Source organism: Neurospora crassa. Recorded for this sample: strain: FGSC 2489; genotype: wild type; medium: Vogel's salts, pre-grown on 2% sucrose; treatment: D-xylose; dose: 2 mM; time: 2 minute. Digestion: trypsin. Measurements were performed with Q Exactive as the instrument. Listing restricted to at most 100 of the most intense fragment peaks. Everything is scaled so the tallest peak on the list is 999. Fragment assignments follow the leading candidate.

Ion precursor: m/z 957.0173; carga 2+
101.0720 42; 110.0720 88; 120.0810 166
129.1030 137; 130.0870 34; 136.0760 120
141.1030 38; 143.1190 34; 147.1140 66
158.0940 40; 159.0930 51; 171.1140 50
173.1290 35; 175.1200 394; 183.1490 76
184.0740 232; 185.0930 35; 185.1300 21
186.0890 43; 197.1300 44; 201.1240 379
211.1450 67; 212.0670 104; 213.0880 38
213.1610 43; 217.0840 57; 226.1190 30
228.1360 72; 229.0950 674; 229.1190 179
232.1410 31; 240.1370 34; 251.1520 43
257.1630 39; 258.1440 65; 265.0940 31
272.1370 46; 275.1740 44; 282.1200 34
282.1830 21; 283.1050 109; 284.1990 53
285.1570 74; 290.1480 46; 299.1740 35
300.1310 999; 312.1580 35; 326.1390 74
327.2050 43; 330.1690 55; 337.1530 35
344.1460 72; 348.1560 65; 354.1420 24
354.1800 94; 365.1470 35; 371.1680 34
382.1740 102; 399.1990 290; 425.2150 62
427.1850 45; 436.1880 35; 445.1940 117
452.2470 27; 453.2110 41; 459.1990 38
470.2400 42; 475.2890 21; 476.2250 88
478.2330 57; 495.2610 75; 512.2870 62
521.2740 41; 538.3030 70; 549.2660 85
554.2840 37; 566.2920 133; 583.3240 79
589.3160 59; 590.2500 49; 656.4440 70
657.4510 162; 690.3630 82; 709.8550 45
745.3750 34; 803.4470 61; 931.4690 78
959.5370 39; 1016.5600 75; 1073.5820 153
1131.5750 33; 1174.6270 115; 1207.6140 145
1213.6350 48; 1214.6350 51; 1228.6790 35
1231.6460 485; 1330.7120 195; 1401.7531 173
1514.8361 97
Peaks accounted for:
175.1200: y1 +R
290.1480: y2 +D
476.2250: y3 +W
589.3160: y4 +L
690.3630: y5 +T
803.4470: y6 +L
959.5370: y8 +GV
1016.5600: y9 +G
1073.5820: y10 +G
1174.6270: y11 +T
1231.6460: y12 +G
1330.7120: y13 +V
1401.7531: y14 +A
1514.8361: y15 +L
229.0950: b2 +NN
300.1310: b3 +A
399.1990: b4 +V
512.2870: b5 +L
583.3240: b6 +A
158.0940: y1-NH3
459.1990: y3-NH3
1213.6350: y12-H2O
1214.6350: y12-NH3
212.0670: b2-NH3
282.1200: b3-H2O
283.1050: b3-NH3
382.1740: b4-NH3
495.2610: b5-NH3
566.2920: b6-NH3
272.1370: a3
143.1190: int AV-CO
171.1140: int AV
185.1300: int LA
186.0890: int NA
213.1610: int VL
228.1360: int AVG
240.1370: int VGT-H2O
258.1440: int VGT
284.1990: int AVL
285.1570: int NAV
327.2050: int GGVL
159.0930: imm. W
Proposed peptide: NNAVLAVGTGGGVLTLWDR, near certain
Calculated mass: 1912.0167 Da; Intensity explained: 58%; From protein: WD repeat-containing protein jip5 (jip5, Q7S4F7); Protein positions: 237-255; Species: Neurospora crassa; Measured neutral mass: 1912.020 Da